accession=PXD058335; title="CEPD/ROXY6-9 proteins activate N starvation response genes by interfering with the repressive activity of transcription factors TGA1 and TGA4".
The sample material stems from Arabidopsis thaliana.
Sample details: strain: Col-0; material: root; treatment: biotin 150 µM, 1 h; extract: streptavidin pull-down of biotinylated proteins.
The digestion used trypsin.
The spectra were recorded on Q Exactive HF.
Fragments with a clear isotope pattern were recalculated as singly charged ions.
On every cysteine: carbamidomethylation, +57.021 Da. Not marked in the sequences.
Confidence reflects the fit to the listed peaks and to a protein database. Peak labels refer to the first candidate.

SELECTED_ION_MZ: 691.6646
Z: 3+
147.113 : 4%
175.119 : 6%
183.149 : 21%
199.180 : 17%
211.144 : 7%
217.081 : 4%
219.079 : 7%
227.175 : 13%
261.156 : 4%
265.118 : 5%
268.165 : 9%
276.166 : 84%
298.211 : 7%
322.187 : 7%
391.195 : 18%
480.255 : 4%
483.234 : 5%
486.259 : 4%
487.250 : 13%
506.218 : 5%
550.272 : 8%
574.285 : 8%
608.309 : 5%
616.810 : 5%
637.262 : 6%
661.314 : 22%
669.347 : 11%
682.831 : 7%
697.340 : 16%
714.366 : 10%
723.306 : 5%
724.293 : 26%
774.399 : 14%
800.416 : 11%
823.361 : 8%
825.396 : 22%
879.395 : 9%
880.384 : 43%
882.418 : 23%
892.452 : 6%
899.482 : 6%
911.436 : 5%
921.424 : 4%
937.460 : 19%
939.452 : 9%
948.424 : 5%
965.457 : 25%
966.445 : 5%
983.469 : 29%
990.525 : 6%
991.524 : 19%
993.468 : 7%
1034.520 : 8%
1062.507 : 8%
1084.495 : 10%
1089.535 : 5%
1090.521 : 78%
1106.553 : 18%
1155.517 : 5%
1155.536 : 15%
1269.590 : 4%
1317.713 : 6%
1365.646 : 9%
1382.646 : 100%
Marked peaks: y1 175.119; int(PI-CO) 183.149; int(PI) 211.144; int(N(+0.98)T) 217.081; int(SM) 219.079; int(PIG) 268.165; y2 276.166; b3 322.187; y3 391.195; b10-H2O(2+) 483.234; y4 506.218; b6 550.272; b13-H2O(2+) 616.810; y5 637.262; a7 669.347; b7 697.340; y6 724.293; y7 823.361; b8 825.396; y8 880.384; b9 882.418; b10-H2O 965.457; b10-NH3 966.445; b10 983.469; y9 993.468; b11-H2O 1062.507; y10 1090.521
Proposed peptide: AIHGGNFQGTPIGVSMDN(+0.98)TR (0.99)
Molecular formula: C87H137N27O30S
Precursor error: -1.2 ppm
Bond coverage: 15 of 19
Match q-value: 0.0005
Measured neutral mass: 2071.972 Da
Order not fixed by the main ion series: A1-H3, G4-N6